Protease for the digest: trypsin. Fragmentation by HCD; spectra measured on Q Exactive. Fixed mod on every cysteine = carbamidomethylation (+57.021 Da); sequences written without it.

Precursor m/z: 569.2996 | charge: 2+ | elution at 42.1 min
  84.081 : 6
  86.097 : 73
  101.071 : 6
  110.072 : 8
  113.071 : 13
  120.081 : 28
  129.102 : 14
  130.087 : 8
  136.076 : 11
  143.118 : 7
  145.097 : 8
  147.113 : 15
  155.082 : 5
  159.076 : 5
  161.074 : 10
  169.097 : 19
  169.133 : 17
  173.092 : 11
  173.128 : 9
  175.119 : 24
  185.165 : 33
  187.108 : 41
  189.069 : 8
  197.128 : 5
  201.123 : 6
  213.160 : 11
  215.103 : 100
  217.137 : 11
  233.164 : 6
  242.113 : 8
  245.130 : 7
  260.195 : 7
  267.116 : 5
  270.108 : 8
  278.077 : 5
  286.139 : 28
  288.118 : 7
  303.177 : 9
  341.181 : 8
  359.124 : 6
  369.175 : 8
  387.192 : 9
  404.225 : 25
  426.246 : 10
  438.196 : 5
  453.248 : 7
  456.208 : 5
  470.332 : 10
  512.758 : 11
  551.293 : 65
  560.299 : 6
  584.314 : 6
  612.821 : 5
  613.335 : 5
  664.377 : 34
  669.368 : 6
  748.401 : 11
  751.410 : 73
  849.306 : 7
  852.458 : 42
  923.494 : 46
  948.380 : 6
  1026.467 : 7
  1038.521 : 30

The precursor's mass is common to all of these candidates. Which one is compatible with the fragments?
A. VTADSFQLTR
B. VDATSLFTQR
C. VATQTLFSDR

B, VDATSLFTQR. Matched fragment ions of the b and y series: 6 for A, 12 for B and 2 for C.

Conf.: 99%
Identified fragments:
86.097 → imm(L/I)
101.071 → imm(Q)
120.081 → imm(F)
145.097 → int(AT-28)
155.082 → int(AT-18)
173.092 → int(AT)
173.128 → int(SL-28)
175.119 → y1
187.108 → a2
201.123 → int(SL)
215.103 → b2
270.108 → int(DAT-18)
286.139 → b3
288.118 → int(DAT)
303.177 → y2
369.175 → b4-18
387.192 → b4
404.225 → y3
453.248 → y8-18^2+
456.208 → b5-18
551.293 → y4
664.377 → y5
751.410 → y6
852.458 → y7
923.494 → y8
1038.521 → y9